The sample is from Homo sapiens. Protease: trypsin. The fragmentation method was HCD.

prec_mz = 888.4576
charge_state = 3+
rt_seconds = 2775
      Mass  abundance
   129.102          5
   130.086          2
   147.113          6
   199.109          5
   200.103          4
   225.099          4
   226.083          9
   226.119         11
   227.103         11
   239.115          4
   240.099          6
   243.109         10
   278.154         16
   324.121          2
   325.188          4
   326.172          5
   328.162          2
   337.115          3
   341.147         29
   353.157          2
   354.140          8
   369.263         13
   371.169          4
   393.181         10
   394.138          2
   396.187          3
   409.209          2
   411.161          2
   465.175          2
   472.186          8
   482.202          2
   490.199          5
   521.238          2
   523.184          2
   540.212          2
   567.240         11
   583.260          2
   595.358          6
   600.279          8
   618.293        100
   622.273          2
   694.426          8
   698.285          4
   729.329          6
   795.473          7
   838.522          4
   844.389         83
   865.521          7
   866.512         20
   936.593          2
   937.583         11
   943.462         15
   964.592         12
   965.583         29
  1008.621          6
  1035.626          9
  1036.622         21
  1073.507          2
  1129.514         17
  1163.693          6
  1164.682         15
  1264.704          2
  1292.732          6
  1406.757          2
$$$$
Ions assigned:
147.113 → y1+ +K
278.154 → y2+ +M
393.181 → y3+ +D
521.238 → y4+ +Q
618.293 → y5+ +P
844.389 → y7+ +PE
943.462 → y8+ +V
1129.514 → y10+ +GE
369.263 → b3+ +VLR
595.358 → b5+ +PQ(deam)
694.426 → b6+ +V
795.473 → b7+ +T
866.512 → b8+ +A
965.583 → b9+ +V
1036.622 → b10+ +A
1164.682 → b11+ +Q
1292.732 → b12+ +Q
129.102 → y1-H2O+
130.086 → y1-NH3+
600.279 → y5-H2O+
729.329 → y6-H2O+
838.522 → a8+
937.583 → a9+
1008.621 → a10+
199.109 → int(PQ(deam)-CO)
200.103 → int(AQ)
226.119 → int(PQ)
227.103 → int(PQ(deam))
243.109 → int(QN)
326.172 → int(PQ(deam)V)
328.162 → int(AQQ)
341.147 → int(PQD)
371.169 → int(QQN)
472.186 → int(PQDM)
567.240 → int(PEPQD)
698.285 → int(PEPQDM)
Call: VLRPQ(deam)VTAVAQQNQGEVPEPQDMK [99%]
Molecular formula: C113H187N33O39S
Calculated monoisotopic mass: 2662.3385 Da
Precursor mass error: +4.7 ppm
Share of listed intensity explained: 82%
Backbone bonds with an ion: 17 of 23
Protein: Cytoplasmic dynein 1 heavy chain 1 (DYNC1H1, Q14204)
Protein positions: 483-506
Protein's organism: Homo sapiens
Stretches of unproven order: V1-R3, P4-Q5, N13-Q14, G15-E16, P18-E19